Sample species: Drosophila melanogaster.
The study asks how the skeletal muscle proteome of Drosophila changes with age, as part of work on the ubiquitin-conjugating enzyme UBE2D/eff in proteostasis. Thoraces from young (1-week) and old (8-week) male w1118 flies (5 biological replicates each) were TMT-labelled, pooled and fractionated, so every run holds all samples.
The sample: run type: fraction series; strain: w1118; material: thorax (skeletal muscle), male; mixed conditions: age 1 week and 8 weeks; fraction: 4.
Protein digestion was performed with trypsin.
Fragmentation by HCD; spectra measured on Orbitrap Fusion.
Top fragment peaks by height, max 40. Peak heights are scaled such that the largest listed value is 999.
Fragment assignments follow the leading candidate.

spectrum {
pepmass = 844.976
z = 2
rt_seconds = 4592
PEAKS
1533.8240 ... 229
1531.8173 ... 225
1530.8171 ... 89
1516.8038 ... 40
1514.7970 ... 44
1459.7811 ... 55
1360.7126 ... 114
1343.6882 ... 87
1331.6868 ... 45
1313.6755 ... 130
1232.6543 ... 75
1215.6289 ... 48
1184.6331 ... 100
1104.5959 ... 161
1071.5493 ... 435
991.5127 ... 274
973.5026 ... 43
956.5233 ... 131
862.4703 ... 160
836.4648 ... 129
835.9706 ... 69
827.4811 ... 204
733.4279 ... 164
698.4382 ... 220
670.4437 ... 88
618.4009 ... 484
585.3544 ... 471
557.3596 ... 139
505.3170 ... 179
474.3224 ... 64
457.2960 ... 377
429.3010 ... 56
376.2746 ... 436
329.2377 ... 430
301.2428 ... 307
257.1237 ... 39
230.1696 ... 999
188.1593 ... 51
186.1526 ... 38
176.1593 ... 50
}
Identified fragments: y(1) +K(tmt) (376.2746), y(2) +E (505.3170), y(3) +L (618.4009), y(4) +D (733.4279), y(5) +E (862.4703), y(6) +E (991.5127), y(7) +I (1104.5959), y(8) +Q (1232.6543), y(9) +Q (1360.7126), b(1) +(tmt)-V (329.2377), b(2) +Q (457.2960), b(3) +Q (585.3544), b(4) +I (698.4382), b(5) +E (827.4811), b(6) +E (956.5233), b(7) +D (1071.5493), b(8) +L (1184.6331), b(9) +E (1313.6755), y(6)-H2O (973.5026), y(8)-NH3 (1215.6289), y(9)-NH3 (1343.6882), a(1) (301.2428), a(2) (429.3010), a(3) (557.3596), a(4) (670.4437), parent-H2O^2 (835.9706), parent-NH3^2 (836.4648), internal QQ (257.1237), tag ion (230.1696)
Suggested sequence: (tmt)-VQQIEEDLEK(tmt)
Assignment confidence: 99%
Other contenders: none close
Formula: C68[13C]8H127N15[15N]2O25 | Explained intensity: 88% | Bond coverage: 9 of 9 | From protein: Tropomyosin-2 (Tm2, P09491) | Location: 92-101 | Taxon: Drosophila melanogaster | Measured neutral mass: 1687.937 Da | Order not shown by the fragments: none